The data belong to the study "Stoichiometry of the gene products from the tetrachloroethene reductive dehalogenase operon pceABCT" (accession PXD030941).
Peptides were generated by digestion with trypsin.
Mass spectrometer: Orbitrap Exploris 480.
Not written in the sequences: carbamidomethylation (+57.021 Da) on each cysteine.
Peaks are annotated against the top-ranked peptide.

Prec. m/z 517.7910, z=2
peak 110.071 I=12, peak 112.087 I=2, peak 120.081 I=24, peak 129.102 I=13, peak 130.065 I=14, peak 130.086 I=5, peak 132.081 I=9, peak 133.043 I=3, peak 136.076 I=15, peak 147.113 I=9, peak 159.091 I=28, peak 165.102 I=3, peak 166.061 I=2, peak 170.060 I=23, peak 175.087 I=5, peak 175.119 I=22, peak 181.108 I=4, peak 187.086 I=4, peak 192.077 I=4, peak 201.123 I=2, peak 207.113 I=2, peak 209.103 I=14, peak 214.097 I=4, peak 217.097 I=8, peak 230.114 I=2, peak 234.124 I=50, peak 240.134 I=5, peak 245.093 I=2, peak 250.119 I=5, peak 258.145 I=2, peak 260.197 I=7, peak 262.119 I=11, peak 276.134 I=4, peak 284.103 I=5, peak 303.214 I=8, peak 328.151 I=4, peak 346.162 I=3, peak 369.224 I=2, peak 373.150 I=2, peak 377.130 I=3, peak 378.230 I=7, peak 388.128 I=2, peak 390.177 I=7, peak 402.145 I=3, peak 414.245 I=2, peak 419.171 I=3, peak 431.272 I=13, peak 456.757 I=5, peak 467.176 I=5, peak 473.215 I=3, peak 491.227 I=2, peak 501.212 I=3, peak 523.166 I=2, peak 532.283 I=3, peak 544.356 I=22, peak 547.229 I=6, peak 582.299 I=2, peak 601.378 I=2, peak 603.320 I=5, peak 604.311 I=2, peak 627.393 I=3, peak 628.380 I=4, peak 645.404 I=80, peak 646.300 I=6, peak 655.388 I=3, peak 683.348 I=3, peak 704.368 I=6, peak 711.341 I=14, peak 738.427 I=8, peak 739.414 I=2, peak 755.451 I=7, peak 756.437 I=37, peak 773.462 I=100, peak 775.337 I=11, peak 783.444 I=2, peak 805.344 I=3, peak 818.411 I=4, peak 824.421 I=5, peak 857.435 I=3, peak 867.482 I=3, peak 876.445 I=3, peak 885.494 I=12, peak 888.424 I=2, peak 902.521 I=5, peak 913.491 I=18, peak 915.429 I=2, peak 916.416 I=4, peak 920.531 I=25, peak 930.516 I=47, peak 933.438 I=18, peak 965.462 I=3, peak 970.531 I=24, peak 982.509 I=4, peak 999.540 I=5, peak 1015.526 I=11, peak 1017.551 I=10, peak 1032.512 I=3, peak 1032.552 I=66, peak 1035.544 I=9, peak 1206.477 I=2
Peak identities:
175.119  y1
303.214  y2
431.272  y3
544.356  y4
645.404  y5
773.462  y6
920.531  y7
262.119  b2
390.177  b3
491.227  b4
604.311  b5
414.245  y3-NH3
627.393  y5-H2O
628.380  y5-NH3
755.451  y6-H2O
756.437  y6-NH3
378.230  y6-H2O++
902.521  y7-H2O
245.093  b2-NH3
373.150  b3-NH3
473.215  b4-H2O
234.124  a2
230.114  internal-QT
276.134  internal-FQ
112.087  imm. R-NH3
120.081  imm. F
Suggested sequence: NFQTIQKR
Estimated confidence: 0.99
Modifications: none; Precursor error: +0.5 ppm; Intensity explained: 44%; Termini: one end was not made by the enzyme; Residues the ladder does not order: none